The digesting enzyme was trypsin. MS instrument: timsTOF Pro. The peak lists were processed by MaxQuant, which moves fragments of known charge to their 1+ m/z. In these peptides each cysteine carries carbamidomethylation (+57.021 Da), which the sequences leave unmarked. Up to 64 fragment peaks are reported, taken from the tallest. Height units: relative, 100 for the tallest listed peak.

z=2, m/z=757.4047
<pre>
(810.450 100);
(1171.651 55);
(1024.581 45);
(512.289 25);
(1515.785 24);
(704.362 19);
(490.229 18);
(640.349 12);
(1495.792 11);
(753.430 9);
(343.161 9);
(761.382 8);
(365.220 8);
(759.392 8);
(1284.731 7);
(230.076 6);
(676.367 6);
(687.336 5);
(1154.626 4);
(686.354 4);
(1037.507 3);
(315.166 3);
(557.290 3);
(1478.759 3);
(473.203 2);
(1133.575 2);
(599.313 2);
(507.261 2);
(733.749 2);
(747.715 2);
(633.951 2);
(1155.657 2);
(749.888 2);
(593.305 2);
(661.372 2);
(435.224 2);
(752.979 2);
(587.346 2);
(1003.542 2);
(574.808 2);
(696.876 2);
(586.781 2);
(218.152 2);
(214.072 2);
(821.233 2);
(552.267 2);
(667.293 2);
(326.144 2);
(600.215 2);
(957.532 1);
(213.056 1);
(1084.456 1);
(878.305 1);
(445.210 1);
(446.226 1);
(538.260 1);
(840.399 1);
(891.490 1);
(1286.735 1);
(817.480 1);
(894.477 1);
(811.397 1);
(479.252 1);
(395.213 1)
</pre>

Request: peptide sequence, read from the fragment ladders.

The 2+ precursor ion, m/z 757.4047, has neutral mass 1512.795 Da.

y series | from C-terminus | start H2O + H+ (19.018):
y2 218.152: +199.134 = a gap consistent with A + K
y3 365.220: +147.068 = F
y4 512.289: +147.069 = F
y5 640.349: +128.060 = Q
y6 753.430: +113.081 = L/I
y7 810.450: +57.020 = G
y(n) 1024.581: +214.131 = a gap consistent with L/I + T
y(n) 1171.651: +147.070 = F
y(n) 1284.731: +113.080 = L/I
Difference between MH+ and the last y ion: 229.07 = a gap consistent with D + N

Series: b; read from: N-terminus; start: a proton (1.007):
b2 230.076: +229.069 = a gap consistent with D + N
b3 343.161: +113.085 = L/I
b4 490.229: +147.068 = F
b(n) 704.362: +214.133 = a gap consistent with L/I + T
b(n) 761.382: +57.020 = G

Together the steps give <229.069>LF<214.133>GLQFF<199.134>, with each open stretch written as its mass. I and L are not distinguished.

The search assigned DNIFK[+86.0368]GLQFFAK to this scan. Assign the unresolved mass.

229.069 = DN (calculated 229.070)
214.133 = K[+86.0368] (calculated 214.132)
199.134 = AK (calculated 199.132)
Calculated mass 1512.798 Da; observed 1512.795 Da.

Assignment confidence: 90%
Matched peaks: 218.15: y2 | 230.08: b2 | 315.17: a3 | 343.16: b3 | 365.22: y3 | 473.20: b4-NH3 | 490.23: b4 | 512.29: y4 | 640.35: y5 | 676.37: a5 | 686.35: b5-H2O | 687.34: b5-NH3 | 704.36: b5 | 753.43: y6 | 761.38: b6 | 810.45: y7 | 1024.58: y8 | 1154.63: y9-NH3 | 1171.65: y9 | 1284.73: y10